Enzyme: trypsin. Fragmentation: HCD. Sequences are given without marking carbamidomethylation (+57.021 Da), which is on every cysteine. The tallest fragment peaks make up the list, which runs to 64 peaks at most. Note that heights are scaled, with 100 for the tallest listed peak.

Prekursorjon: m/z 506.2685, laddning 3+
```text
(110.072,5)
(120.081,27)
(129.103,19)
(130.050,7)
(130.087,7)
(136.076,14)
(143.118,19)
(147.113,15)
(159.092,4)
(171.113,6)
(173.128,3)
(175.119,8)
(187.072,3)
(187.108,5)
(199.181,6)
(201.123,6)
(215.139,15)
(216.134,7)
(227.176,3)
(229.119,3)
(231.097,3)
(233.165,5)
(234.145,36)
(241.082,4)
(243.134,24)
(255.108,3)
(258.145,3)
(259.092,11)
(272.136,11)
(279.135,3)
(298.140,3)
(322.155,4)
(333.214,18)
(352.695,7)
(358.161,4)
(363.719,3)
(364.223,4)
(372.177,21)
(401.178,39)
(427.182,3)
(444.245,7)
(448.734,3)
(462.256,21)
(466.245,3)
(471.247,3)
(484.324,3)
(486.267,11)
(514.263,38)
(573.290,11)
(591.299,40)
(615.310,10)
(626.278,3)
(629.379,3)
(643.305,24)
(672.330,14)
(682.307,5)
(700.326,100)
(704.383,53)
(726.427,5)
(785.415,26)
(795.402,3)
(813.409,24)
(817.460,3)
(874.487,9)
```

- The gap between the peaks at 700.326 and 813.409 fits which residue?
  For a gap of 113.083, the match is leucine or isoleucine (L/I), with residue mass 113.084.

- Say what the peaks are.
  129.103 (y1-H2O) | 130.087 (y1-NH3) | 143.118 (GI-CO internal) | 147.113 (y1) | 171.113 (GI internal) | 187.072 (EG internal) | 187.108 (VS internal) | 199.181 (IL-CO internal) | 201.123 (EV-CO internal) | 215.139 (EL-CO internal) | 216.134 (y2-H2O) | 227.176 (IL internal) | 229.119 (EV internal) | 231.097 (EE-CO internal) | 234.145 (y2) | 241.082 (EE-H2O internal) | 243.134 (EL internal) | 255.108 (b2-NH3) | 259.092 (EE internal) | 272.136 (b2) | 322.155 (b5²⁺) | 333.214 (y3) | 352.695 (y6²⁺) | 358.161 (DEL internal) | 372.177 (ELE internal) | 401.178 (b3) | 444.245 (y4-H2O) | 462.256 (y4) | 471.247 (LEEV internal) | 486.267 (a4) | 514.263 (b4) | 573.290 (y5-H2O) | 591.299 (y5) | 615.310 (a5) | 626.278 (b5-NH3) | 643.305 (b5) | 672.330 (y12-NH3²⁺) | 700.326 (b6) | 704.383 (y6) | 785.415 (a7) | 795.402 (b7-H2O) | 813.409 (b7) | 817.460 (y7) | 874.487 (y8)

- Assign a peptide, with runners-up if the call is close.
  RDELEGILEEVSK 99%

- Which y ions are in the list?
  y1, y2, y3, y4, y5, y6, y7 and y8.